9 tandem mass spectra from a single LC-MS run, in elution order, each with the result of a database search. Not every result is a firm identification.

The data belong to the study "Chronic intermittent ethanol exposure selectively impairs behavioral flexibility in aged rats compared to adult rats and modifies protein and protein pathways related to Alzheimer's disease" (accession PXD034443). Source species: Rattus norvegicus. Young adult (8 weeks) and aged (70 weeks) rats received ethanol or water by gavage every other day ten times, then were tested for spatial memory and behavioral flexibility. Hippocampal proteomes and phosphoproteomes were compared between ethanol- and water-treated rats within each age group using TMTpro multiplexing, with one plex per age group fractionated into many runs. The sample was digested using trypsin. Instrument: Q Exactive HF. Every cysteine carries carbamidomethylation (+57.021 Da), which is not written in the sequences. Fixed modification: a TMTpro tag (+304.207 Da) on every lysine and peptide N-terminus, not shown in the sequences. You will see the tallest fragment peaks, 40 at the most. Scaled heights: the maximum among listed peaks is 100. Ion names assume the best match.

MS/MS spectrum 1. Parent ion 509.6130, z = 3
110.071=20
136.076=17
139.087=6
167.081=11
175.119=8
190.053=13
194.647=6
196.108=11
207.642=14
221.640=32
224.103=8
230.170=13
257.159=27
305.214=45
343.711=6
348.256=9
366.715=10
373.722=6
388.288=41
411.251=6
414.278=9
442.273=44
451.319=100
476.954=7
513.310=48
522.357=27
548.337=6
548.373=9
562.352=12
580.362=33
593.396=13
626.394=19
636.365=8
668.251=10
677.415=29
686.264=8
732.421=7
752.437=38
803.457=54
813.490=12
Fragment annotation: 451.319: y(1), 580.362: y(2), 677.415: y(3), 442.273: b(1), 221.640: b(1)++, 513.310: b(2), 257.159: b(2)++, 626.394: b(3), 562.352: y(2)-H2O, 373.722: y(4)-H3PO4++, 803.457: y(5)-H3PO4, 752.437: b(5)-H3PO4, 414.278: a(1), 476.954: parent-H3PO4+++, 110.071: imm(H), 305.214: cleaved tag
Match: HALGS[+79.9663]PEK
Estimated confidence: very strong, 99%
Chemical formula: C52[13C]14H110N13[15N]4O21P | Error: +1.4 ppm | Taxon: Rattus norvegicus

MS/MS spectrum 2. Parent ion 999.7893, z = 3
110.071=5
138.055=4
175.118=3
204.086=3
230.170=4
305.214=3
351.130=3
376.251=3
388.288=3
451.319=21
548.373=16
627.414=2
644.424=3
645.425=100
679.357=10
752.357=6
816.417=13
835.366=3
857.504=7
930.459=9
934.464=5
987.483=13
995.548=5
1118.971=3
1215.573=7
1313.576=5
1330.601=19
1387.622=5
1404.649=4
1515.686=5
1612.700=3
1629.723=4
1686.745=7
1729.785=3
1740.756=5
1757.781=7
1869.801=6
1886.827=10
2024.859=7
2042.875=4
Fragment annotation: 451.319: y(1), 548.373: y(2), 645.425: y(3), 857.504: y(5), 376.251: b(1), 679.357: b(4), 816.417: b(5), 930.459: b(6), 987.483: b(7), 1215.573: b(9), 1330.601: b(10), 1387.622: b(11), 1515.686: b(12), 1629.723: b(13), 1686.745: b(14), 1757.781: b(15), 1886.827: b(16), 627.414: y(3)-H2O, 1313.576: b(10)-NH3, 1612.700: b(13)-NH3, 835.366: b(14)-NH3++, 1740.756: b(15)-NH3, 1869.801: b(16)-NH3, 2042.875: b(18)-H3PO4, 1729.785: a(15), 110.071: imm(H), 305.214: cleaved tag
Match: ASSEHNGPMDGQNGAESS[+79.9663]PDPPK
Estimated confidence: strong, 85%
Competing matches: ASSEHNGPMDGQNGAES[+79.9663]SPDPPK [very weak, 15%]
The peaks do not settle the modification site.
Chemical formula: C108[13C]14H192N31[15N]4O48PS | Error: -0.3 ppm | Taxon: Rattus norvegicus

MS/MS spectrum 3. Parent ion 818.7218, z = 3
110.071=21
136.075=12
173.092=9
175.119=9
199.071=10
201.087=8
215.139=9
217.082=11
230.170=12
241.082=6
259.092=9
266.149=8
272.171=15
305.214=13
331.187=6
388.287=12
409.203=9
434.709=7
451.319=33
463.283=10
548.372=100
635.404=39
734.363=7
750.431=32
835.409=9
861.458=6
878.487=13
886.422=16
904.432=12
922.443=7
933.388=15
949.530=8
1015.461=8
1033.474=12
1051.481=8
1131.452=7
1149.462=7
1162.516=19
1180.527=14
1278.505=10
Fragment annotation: 451.319: y(1), 548.372: y(2), 635.404: y(3), 750.431: y(4), 878.487: y(5), 949.530: y(6), 463.283: b(2), 933.388: b(6), 1149.462: b(8), 1278.505: b(9), 861.458: y(5)-NH3, 734.363: b(5)-H3PO4, 835.409: b(6)-H3PO4, 922.443: b(7)-H3PO4, 1051.481: b(8)-H3PO4, 1131.452: b(8)-H2O, 1180.527: b(9)-H3PO4, 199.071: int(DT-H2O), 217.082: int(DT), 241.082: int(EE-H2O), 259.092: int(EE), 305.214: cleaved tag
Match: SASS[+79.9663]DTSEELNAQDSPK
Estimated confidence: weak, 55%
Competing matches: SAS[+79.9663]SDTSEELNAQDSPK [weak, 40%]
The peaks do not settle the modification site.
Taxon: Rattus norvegicus

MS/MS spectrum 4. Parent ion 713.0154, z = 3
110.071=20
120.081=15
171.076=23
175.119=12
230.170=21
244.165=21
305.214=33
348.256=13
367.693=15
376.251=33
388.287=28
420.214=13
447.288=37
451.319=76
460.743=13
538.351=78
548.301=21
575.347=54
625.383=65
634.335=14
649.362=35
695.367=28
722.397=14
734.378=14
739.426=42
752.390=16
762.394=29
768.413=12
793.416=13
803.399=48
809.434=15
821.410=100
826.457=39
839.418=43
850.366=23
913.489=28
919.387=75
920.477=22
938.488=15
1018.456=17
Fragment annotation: 451.319: y(1), 538.351: y(2), 625.383: y(3), 739.426: y(4), 826.457: y(5), 913.489: y(6), 850.366: b(5), 722.397: y(4)-NH3, 809.434: y(5)-NH3, 548.301: b(3)-H3PO4, 695.367: b(4)-H3PO4, 752.390: b(5)-H3PO4, 839.418: b(6)-H3PO4, 919.387: b(6)-H2O, 938.488: b(7)-H3PO4, 1018.456: b(7)-H2O, 120.081: imm(F), 305.214: cleaved tag
Match: SSS[+79.9663]FGSVSTSSNSSK
Estimated confidence: very weak, 35%
Competing matches: SS[+79.9663]SFGSVSTSSNSSK [very weak, 35%]; S[+79.9663]SSFGSVSTSSNSSK [very weak, 25%]
The peaks do not settle the modification site.

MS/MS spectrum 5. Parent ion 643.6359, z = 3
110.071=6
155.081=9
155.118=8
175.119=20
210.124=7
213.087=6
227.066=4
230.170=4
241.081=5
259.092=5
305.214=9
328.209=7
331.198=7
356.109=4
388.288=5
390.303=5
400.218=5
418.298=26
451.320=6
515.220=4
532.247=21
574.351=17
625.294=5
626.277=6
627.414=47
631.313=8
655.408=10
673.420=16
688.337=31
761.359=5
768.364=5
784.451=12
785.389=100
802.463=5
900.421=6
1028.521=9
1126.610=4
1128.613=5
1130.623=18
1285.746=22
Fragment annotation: 175.119: y(1), 532.247: y(4), 631.313: y(5), 688.337: y(6), 785.389: y(7), 900.421: y(8), 418.298: b(1), 515.220: y(4)-NH3, 768.364: y(7)-NH3, 574.351: b(3)-H3PO4, 673.420: b(4)-H3PO4, 802.463: b(5)-H3PO4, 390.303: a(1), 155.081: int(PG), 213.087: int(DP), 241.081: int(EE-H2O), 259.092: int(EE), 305.214: cleaved tag
Match: LSS[+79.9663]VEEDPGVNQDR
Estimated confidence: weak, 60%
Competing matches: LS[+79.9663]SVEEDPGVNQDR [very weak, 35%]
The peaks do not settle the modification site.
Taxon: Rattus norvegicus

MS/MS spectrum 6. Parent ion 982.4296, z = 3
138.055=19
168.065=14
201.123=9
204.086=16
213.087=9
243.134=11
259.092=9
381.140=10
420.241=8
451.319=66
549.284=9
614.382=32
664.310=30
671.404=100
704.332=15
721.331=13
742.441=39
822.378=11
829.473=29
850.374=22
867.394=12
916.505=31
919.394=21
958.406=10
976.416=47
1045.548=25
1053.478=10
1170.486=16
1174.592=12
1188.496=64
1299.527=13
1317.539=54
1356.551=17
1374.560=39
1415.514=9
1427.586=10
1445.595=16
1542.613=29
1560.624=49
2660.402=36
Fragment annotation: 451.319: y(1), 614.382: y(2), 671.404: y(3), 742.441: y(4), 829.473: y(5), 916.505: y(6), 1045.548: y(7), 1174.592: y(8), 420.241: b(1), 549.284: b(2), 664.310: b(3), 721.331: b(4), 850.374: b(5), 1415.514: b(10), 919.394: b(6)-H3PO4, 1188.496: b(9)-H3PO4, 1317.539: b(10)-H3PO4, 1374.560: b(11)-H3PO4, 1445.595: b(12)-H3PO4, 1560.624: b(13)-H3PO4, 822.378: a(5), 976.416: parent-H2O+++, 213.087: int(PD), 243.134: int(LE), 259.092: int(EE)
Match: DEDGES[+79.9663]GPDEGADLEESSAGYK
Estimated confidence: very strong, 99%
Chemical formula: C106[13C]14H184N25[15N]4O54P | Error: +1.3 ppm | Taxon: Rattus norvegicus

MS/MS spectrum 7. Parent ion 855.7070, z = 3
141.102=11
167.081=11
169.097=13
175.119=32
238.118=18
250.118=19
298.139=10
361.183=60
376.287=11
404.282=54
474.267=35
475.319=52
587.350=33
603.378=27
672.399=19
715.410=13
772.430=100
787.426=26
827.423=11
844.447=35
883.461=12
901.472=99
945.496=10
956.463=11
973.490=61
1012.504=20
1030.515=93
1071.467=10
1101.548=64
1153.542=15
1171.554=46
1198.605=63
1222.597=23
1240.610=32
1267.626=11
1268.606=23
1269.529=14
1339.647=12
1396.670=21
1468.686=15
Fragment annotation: 175.119: y(1), 361.183: y(3), 474.267: y(4), 587.350: y(5), 715.410: y(6), 772.430: y(7), 901.472: y(8), 1030.515: y(9), 1101.548: y(10), 1198.605: y(11), 404.282: b(1), 475.319: b(2), 603.378: b(3), 1071.467: b(7), 883.461: y(8)-H2O, 1012.504: y(9)-H2O, 1267.626: y(12)-H3PO4, 1396.670: y(13)-H3PO4, 672.399: b(4)-H3PO4, 787.426: b(5)-H3PO4, 844.447: b(6)-H3PO4, 973.490: b(7)-H3PO4, 1269.529: b(9)-H3PO4, 376.287: a(1), 141.102: int(PA-CO), 169.097: int(PA), 298.139: int(PAE)
Match: VAQS[+79.9663]DGEES[+79.9663]PAEEGQLLGER
Estimated confidence: very strong, 99%
Chemical formula: C93[13C]7H164N26[15N]2O46P2 | Error: -0.5 ppm | Taxon: Rattus norvegicus

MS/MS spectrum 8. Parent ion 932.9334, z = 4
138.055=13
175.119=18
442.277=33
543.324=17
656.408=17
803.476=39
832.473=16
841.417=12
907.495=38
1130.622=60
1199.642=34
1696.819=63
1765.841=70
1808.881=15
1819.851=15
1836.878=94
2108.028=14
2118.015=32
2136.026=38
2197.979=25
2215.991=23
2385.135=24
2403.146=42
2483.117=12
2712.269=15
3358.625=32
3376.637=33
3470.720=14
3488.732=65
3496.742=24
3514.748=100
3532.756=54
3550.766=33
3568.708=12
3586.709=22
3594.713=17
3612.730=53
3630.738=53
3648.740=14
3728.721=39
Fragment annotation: 175.119: y(1), 442.277: y(4), 543.324: y(5), 656.408: y(6), 803.476: y(7), 1130.622: y(10), 907.495: b(5), 1696.819: b(12), 1199.642: y(11)-H3PO4, 1765.841: b(13)-H3PO4, 1836.878: b(14)-H3PO4, 2136.026: b(17)-H3PO4, 2215.991: b(17)-H2O, 3728.721: parent
Match: FSRPDESSQSRDS[+79.9663]APTTPTS[+79.9663]PTEFLTPGLR
Estimated confidence: very weak, 30%
Competing matches: FSRPDES[+79.9663]SQSRDSAPTTPTS[+79.9663]PTEFLTPGLR [very weak, 15%]; FSRPDESSQSRDSAPTT[+79.9663]PTS[+79.9663]PTEFLTPGLR [very weak, 10%]; FSRPDESS[+79.9663]QSRDSAPTTPTS[+79.9663]PTEFLTPGLR [very weak, 10%]
The peaks do not settle the modification site.

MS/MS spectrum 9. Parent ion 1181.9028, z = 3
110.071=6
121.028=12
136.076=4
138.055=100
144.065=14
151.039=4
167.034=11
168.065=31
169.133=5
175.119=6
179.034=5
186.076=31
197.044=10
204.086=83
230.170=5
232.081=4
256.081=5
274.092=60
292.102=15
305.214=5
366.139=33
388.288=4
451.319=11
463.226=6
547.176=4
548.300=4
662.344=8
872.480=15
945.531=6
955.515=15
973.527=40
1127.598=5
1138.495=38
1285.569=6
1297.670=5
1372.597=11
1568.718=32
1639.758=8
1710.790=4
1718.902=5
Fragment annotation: 175.119: y(1), 463.226: y(5), 1138.495: y(12), 1285.569: y(13), 1372.597: y(14), 1568.718: y(16), 1639.758: y(17), 1710.790: y(18), 955.515: b(7)-NH3, 305.214: cleaved tag
Match: QNGGPLTPGTS[+79.9663]PTQLAAPVSFPTSTSSDSSGGR
Estimated confidence: weak, 45%
Competing matches: QNGGPLTPGTSPT[+79.9663]QLAAPVSFPTSTSSDSSGGR [very weak, 35%]; QNGGPLTPGT[+79.9663]SPTQLAAPVSFPTSTSSDSSGGR [very weak, 5%]; QNGGPLT[+79.9663]PGTSPTQLAAPVSFPTSTSSDSSGGR [very weak, 5%]
The peaks do not settle the modification site.
Taxon: Rattus norvegicus